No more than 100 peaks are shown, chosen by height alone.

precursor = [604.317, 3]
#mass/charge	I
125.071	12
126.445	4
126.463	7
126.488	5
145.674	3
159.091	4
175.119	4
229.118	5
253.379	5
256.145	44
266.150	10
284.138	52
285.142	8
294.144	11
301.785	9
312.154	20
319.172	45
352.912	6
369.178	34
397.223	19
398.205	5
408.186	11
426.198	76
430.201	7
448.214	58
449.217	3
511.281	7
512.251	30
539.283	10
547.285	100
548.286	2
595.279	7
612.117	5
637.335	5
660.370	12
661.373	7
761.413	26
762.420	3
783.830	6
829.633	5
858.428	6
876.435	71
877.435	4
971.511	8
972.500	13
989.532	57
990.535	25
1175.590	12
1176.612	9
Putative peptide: [-17.0265]-QTVGGLPWLDTLVEGSR - 99%
Theoretical neutral mass: 1809.9261 Da
Explained intensity: 88%
Bond coverage: 13 of 16
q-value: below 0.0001
Protein: CENP-V/GFA domain-containing protein (SMACR_02294, A0A8S8ZJ60)
Protein positions: 163-179
Taxon: Sordaria macrospora
Stretches of unproven order: Q1-V3, G15-S16
Identified fragments: 547.29 -> y5, 426.20 -> b5, 876.44 -> y8, 448.21 -> y4, 989.53 -> y9, 284.14 -> internal PW, 319.17 -> y3, 256.15 -> internal PW-CO, 369.18 -> b4, 512.25 -> internal PWLD, 761.41 -> y7, 990.54 -> y9 isotope, 312.15 -> b3, 397.22 -> internal LPW, 972.50 -> y9-NH3, 660.37 -> y6, 1175.59 -> y10, 294.14 -> b3-H2O, 408.19 -> b5-H2O, 539.28 -> b6, 971.51 -> y9-H2O, 285.14 -> internal PW isotope, 430.20 -> y4-H2O, 661.37 -> y6 isotope, 858.43 -> y8-H2O, 398.21 -> a5, 229.12 -> internal LD, 175.12 -> y1, 877.44 -> y8 isotope, 159.09 -> imm W, 449.22 -> y4 isotope, 762.42 -> y7 isotope, 548.29 -> y5 isotope

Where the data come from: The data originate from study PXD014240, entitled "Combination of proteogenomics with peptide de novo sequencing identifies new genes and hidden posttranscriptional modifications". In terms of species, the sample is from Sordaria macrospora. Cleavage enzyme: trypsin.